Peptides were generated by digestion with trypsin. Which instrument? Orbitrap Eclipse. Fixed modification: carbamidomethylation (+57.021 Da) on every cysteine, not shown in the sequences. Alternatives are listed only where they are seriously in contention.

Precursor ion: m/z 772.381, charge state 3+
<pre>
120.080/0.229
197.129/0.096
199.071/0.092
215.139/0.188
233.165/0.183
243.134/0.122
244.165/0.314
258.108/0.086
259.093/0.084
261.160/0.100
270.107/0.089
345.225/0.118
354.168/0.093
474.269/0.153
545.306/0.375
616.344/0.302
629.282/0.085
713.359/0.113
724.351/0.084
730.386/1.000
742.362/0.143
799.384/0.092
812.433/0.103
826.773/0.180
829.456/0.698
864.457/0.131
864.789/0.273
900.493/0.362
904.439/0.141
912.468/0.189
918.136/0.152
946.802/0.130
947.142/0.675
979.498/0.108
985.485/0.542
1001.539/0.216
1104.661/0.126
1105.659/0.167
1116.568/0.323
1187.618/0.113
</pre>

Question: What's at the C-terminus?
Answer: R, arginine.

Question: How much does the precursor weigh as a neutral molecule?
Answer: It is 2314.121 Da, since (m/z − 1.00728) × 3 gives that value.

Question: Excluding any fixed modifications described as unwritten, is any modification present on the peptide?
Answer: None to report.

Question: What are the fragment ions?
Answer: y3 = 345.225, y4 = 474.269, y5 = 545.306, y6 = 616.344, y7 = 730.386, y8 = 829.456, y9 = 900.493, y10 = 1001.539, y11 = 1116.568, b2 = 243.134, b5 = 629.282, b6 = 742.362, b7 = 799.384, b8 = 912.468, y7-NH3 = 713.359, y8-NH3 = 812.433, b3-H2O = 354.168, b6-H2O = 724.351, a2 = 215.139, internal EQ = 258.108, internal EE = 259.093

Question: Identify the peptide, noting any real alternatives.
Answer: ELEEQLGIDTADTAVNAAEVAR
Chance of being right: 99%
Runners-up: none found